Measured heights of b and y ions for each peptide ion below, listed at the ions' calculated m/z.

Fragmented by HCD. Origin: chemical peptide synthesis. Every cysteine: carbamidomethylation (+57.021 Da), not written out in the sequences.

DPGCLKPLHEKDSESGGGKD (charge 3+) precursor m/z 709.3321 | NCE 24
671.32 999 b6
728.34 21 y14(2+)

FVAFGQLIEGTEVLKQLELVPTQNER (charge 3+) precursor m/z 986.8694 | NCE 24
175.12 20 y1
247.14 230 b2
318.18 210 b3
372.69 70 y6(2+)
418.20 10 y3
422.22 20 y7(2+)
465.25 60 b4
522.27 30 b5
546.26 10 y4
647.31 20 y5
650.33 60 b6
727.90 60 y12(2+)
744.36 999 y6
763.41 100 b7
784.44 30 y13(2+)
833.98 20 y14(2+)
843.43 190 y7
876.50 70 b8
880.98 50 b16(2+)
898.50 20 y15(2+)
937.52 40 b17(2+)
956.52 160 y8
977.53 140 y17(2+)
1002.05 80 b18(2+)
1005.54 40 b9
1042.06 210 y18(2+)
1058.59 110 b19(2+)
1085.56 150 y9
1098.60 220 y19(2+)
1108.12 70 b20(2+)
1155.14 140 y20(2+)
1198.64 40 y10
1219.17 60 y21(2+)
1247.68 260 y22(2+)
1292.65 10 b12
1321.21 160 y23(2+)
1326.70 30 y11
1356.73 230 y24(2+)
1391.72 20 b13
1392.74 10 b25(2+)
1504.80 20 b14

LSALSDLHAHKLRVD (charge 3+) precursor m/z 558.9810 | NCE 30
201.12 210 b2
272.16 60 b3
385.24 20 b4
389.21 40 y3
419.75 10 y7(2+)
488.28 60 y8(2+)
502.30 40 y4
544.82 160 y9(2+)
602.33 100 y10(2+)
630.39 60 y5
645.85 699 y11(2+)
702.39 440 y12(2+)
737.91 919 y13(2+)
767.45 100 y6
781.43 999 y14(2+)
838.49 90 y7
975.55 40 y8

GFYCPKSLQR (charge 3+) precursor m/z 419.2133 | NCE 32
175.12 80 y1
205.10 50 b2
303.18 20 y2
316.20 40 y5(2+)
364.72 270 y6(2+)
416.26 40 y3
444.74 260 y7(2+)
503.29 250 y4
526.27 170 y8(2+)
631.39 120 y5
728.44 999 y6
888.47 30 y7

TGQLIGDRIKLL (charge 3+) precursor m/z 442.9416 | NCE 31
132.10 370 y1
159.08 589 b2
187.14 20 y3(2+)
245.19 390 y2
287.14 340 b3
321.74 30 y5(2+)
373.28 100 y3
400.22 90 b4
407.76 569 y7(2+)
464.30 649 y8(2+)
520.84 599 y9(2+)
570.32 350 b6
584.87 120 y10(2+)
598.36 140 b11(2+)
613.39 360 y11(2+)
642.47 80 y5
757.49 80 y6
814.51 999 y7
927.60 539 y8
1040.68 160 y9

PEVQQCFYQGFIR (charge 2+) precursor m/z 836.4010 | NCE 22
175.12 320 y1
227.10 819 b2
288.20 220 y2
326.17 769 b3
435.27 50 y3
454.23 490 b4
492.29 739 y4
582.29 450 b5
620.35 380 y5
673.82 170 y10(2+)
723.35 639 y11(2+)
742.32 210 b6
783.41 569 y6
889.39 180 b7
930.48 539 y7
1052.45 200 b8
1090.51 929 y8
1180.51 330 b9
1218.57 999 y9
1346.63 759 y10
1384.60 60 b11
1445.70 470 y11
1497.68 280 b12

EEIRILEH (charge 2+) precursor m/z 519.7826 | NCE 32
156.08 999 y1
259.09 70 b2
285.12 120 y2
390.74 130 y6(2+)
398.20 50 y3
455.26 30 y7(2+)
511.29 180 y4
528.28 100 b4
641.36 60 b5
667.39 40 y5
754.45 220 b6
780.47 110 y6
883.49 759 b7
909.52 30 y7

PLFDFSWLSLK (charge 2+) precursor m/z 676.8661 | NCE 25
147.11 51 y1
211.14 538 b2
260.20 51 y2
347.23 128 y3
358.21 128 b3
460.31 77 y4
473.24 205 b4
620.31 51 b5
628.34 26 y10(2+)
646.39 102 y5
707.34 51 b6
733.42 128 y6
880.49 205 y7
893.42 26 b7
995.52 282 y8
1006.50 51 b8
1142.59 999 y9
1255.67 179 y10

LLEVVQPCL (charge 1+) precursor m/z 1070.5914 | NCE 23
227.18 10 b2
292.13 30 y2
356.22 90 b3
389.19 480 y3
455.29 240 b4
517.24 270 y4
554.35 310 b5
616.31 80 y5
682.41 999 b6
715.38 30 y6
779.47 20 b7
844.42 30 y7

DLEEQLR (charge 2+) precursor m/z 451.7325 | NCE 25
175.12 70 y1
229.12 290 b2
288.20 70 y2
337.68 20 y5(2+)
358.16 60 b3
394.22 30 y6(2+)
416.26 110 y3
545.30 380 y4
674.35 999 y5